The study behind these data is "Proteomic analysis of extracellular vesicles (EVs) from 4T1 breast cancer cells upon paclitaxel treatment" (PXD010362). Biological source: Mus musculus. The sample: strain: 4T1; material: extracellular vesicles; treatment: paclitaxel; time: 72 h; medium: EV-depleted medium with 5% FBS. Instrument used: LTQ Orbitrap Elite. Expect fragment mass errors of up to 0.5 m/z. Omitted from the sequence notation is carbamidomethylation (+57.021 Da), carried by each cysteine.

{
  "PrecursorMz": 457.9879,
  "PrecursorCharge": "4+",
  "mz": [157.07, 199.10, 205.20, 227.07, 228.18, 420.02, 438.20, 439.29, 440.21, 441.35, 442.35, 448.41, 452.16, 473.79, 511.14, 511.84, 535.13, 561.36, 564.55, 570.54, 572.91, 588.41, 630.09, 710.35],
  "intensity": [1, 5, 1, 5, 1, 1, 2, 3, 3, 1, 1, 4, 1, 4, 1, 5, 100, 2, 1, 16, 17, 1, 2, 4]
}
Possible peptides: unidentified
Measured neutral mass: 1827.922 Da